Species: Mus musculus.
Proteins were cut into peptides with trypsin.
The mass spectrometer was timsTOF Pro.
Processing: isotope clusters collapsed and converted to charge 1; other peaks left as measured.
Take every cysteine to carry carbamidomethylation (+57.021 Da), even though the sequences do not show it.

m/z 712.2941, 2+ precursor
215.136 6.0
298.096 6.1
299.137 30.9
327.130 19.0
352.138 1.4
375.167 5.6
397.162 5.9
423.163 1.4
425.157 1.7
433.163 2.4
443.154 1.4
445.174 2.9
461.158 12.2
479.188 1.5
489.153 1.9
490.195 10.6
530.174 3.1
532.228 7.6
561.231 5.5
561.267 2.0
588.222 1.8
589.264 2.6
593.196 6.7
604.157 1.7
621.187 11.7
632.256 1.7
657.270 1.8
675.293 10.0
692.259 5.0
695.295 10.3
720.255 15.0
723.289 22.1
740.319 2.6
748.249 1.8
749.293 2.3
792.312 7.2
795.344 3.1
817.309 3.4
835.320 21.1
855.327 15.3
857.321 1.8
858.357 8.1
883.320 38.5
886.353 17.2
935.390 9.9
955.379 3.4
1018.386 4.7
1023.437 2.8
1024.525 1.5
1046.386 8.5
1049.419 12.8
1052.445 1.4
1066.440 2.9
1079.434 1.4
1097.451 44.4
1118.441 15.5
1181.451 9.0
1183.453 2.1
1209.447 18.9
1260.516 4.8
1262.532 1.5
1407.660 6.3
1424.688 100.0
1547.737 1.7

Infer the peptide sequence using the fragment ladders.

Converting the precursor at m/z 712.2941 (2+) to neutral mass gives 1422.574 Da.

y-ion series, C-terminus onward, starting at 19.018 (water plus a proton):
y2 215.136: +196.118 = a gap that could be P + V
y3 375.167: +160.031 = C(+57.02)
y5 675.293: +300.126 = a gap that could be H + Y, or N + W
y6 835.320: +160.027 = C(+57.02)
y8 1097.451: +262.131 = a gap that could be V + Y
y9 1260.516: +163.065 = Y
Between the last y ion and the whole peptide (MH+): 163.06 = Y

b series (read from the N-terminus; start 1.007, a proton):
b2 327.130: +326.123 = a mass that would fit Y + Y
b3 490.195: +163.065 = Y
b4 589.264: +99.069 = V
b5 749.293: +160.029 = C(+57.02)
b6 886.353: +137.060 = H
b7 1049.419: +163.066 = Y
b8 1209.447: +160.028 = C(+57.02)
From the last b ion to the whole peptide (MH+, less water): 196.12 = a gap that could be P + V

Combined: YYYVCHYC[196.118 Da]. These steps give only the mass of each gap.

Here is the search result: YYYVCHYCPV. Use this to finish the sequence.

- PV: calculated 196.121, observed 196.118
The peptide's calculated mass is 1422.574 Da.

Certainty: 0.99
Fragment matches: y2 = 215.136, a2 = 299.137, b2 = 327.130, y3 = 375.167, int. VCH = 397.162, int. CHY = 461.158, b3 = 490.195, a4 = 561.267, b4 = 589.264, int. CHYC = 621.187, y5 = 675.293, b5 = 749.293, y6 = 835.320, a6 = 858.357, b6 = 886.353, b7 = 1049.419, y8 = 1097.451, a8 = 1181.451, b8 = 1209.447, y9 = 1260.516